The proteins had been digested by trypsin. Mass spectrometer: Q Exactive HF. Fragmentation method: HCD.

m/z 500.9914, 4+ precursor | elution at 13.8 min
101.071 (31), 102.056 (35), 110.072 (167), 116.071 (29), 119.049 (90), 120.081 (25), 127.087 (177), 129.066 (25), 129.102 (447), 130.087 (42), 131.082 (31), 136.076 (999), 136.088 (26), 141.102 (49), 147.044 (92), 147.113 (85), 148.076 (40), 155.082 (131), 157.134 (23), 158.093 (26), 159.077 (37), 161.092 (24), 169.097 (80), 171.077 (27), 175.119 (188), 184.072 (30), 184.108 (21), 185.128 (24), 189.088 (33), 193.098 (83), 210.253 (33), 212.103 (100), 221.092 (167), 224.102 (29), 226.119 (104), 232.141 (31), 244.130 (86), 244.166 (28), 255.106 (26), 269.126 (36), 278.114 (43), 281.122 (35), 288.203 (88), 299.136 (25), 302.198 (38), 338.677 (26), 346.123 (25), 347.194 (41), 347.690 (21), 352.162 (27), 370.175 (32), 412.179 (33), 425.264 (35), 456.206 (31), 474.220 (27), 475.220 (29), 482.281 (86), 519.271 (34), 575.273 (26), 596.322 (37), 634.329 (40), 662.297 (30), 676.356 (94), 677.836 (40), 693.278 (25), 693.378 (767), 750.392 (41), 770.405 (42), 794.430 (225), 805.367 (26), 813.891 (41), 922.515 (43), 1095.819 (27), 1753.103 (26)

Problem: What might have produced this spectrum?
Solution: YGGPGGSASTEDKTPNGHLR
Confidence: secure

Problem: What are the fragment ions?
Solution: 136.08 -> imm. Y; 693.38 -> y6; 794.43 -> y7; 175.12 -> y1; 127.09 -> int(GP-CO); 221.09 -> b2; 110.07 -> imm. H; 155.08 -> int(GP); 212.10 -> int(PN); 676.36 -> y6-NH3; 288.20 -> y2; 482.28 -> y4; 244.13 -> int(DK); 193.10 -> a2; 278.11 -> b3; 922.52 -> y8; 813.89 -> y16++; 347.19 -> y6++; 634.33 -> y11++; 677.84 -> y12++; 596.32 -> y5; 159.08 -> int(SA); 269.13 -> int(PNG); 102.06 -> imm. E; 425.26 -> y3; 519.27 -> y9++; 189.09 -> int(ST); 131.08 -> int(SA-CO); 474.22 -> int(TEDK); 171.08 -> int(ST-H2O); 575.27 -> y17+++; 158.09 -> y1-NH3; 338.68 -> y6-NH3++; 805.37 -> y16-NH3++; 299.14 -> int(PGGS); 346.12 -> int(TED); 161.09 -> int(ST-CO); 184.11 -> int(PN-CO)

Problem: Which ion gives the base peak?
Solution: m/z 136.076, ion imm. Y, the immonium ion of tyrosine.

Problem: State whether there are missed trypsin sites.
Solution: Missed cleavages: 1; C-terminal to K13.